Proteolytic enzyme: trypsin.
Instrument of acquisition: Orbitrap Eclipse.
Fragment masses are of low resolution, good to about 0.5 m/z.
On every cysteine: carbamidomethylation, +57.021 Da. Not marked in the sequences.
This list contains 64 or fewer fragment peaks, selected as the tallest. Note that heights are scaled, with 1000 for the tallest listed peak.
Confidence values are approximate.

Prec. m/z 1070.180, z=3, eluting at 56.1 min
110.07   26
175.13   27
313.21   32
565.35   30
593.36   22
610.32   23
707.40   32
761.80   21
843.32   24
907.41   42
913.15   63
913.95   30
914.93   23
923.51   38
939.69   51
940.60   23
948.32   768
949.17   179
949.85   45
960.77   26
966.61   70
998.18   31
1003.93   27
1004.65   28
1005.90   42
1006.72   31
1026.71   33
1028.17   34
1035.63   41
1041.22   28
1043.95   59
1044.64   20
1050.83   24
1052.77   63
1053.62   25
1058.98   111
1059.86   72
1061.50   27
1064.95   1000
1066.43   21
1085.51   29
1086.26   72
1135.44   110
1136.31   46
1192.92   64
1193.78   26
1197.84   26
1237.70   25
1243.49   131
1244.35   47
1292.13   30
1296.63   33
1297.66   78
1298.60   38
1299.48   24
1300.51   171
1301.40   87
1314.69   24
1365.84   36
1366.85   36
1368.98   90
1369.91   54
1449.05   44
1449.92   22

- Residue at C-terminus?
  R (arginine).

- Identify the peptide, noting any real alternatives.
  #1 QALCHNTDVCDPIYRPAPELSASPQVNR (secure)

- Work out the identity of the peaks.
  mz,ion
110.07,imm. H
175.13,y1
313.21,b3
610.32,b5
948.32,y17++
1085.51,y19++
1135.44,y20++
1243.49,y22++
1300.51,y23++
1314.69,b11
1365.84,y13
1366.85,y13 isotope
1368.98,y24++

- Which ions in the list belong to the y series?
  y1, y13, y17, y19, y20, y22, y23 and y24.

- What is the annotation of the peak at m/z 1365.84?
  What appears at m/z 1365.84 is y13, namely the last 13 residues (PAPELSASPQVNR), charge 1+.

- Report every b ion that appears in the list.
  b3, b5 and b11.